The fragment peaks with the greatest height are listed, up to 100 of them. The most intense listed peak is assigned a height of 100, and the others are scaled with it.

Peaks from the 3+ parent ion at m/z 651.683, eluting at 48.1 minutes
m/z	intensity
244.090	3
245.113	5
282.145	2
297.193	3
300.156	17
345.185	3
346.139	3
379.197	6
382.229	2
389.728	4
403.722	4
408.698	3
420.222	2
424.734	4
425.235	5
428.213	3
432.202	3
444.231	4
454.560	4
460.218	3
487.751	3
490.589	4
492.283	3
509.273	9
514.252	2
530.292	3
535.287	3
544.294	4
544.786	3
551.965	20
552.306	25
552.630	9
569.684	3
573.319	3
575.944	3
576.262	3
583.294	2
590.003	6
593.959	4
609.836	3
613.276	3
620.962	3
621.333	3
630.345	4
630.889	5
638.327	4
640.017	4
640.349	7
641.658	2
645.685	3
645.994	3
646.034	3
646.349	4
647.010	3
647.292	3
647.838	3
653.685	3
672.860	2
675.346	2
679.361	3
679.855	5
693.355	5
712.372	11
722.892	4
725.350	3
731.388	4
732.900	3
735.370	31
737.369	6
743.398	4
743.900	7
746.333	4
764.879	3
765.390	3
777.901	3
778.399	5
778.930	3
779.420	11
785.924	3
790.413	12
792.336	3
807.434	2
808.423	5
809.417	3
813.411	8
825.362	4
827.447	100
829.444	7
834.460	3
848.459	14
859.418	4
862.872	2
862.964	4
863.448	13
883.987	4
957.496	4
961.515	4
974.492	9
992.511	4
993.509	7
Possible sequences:
  EGIPAKPDPSIINEIMTK - 0.99
Mods: none | Molecular formula: C86H145N21O28S | Intensity explained: 47% | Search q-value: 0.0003 | Observed mass: 1952.027 Da | Residues the ladder does not order: E1-G2, P7-D8, P9-S10, M16-K18
Annotated peaks:
m/z 827.447: y15^2
m/z 735.370: y6
m/z 300.156: b3
m/z 848.459: y7
m/z 790.413: b8-18
m/z 779.420: b15-17^2
m/z 509.273: int(PAKPD)
m/z 974.492: b10-18
m/z 743.900: y13^2 M+1
m/z 379.197: y3
m/z 808.423: b8
m/z 992.511: b10
m/z 424.734: y7^2
m/z 883.987: y16^2
m/z 544.294: b11-18^2
m/z 743.398: y13^2
m/z 731.388: b14^2
m/z 444.231: b9-18^2
m/z 487.751: b10-18^2
m/z 645.685: prec-18^3
m/z 621.333: y5
m/z 492.283: y4
m/z 573.319: y10^2
m/z 544.786: b11-17^2
m/z 609.836: b12^2
m/z 679.361: y12^2
m/z 297.193: int(PAK)
m/z 778.930: y14^2
m/z 282.145: b3-18

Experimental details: The sample originates from Phocaeicola dorei CL02T00C15. Sample conditions: strain: CL02T00C15; medium: SAB+ broth. Protein digestion was performed with trypsin. The measurements were made on timsTOF Pro.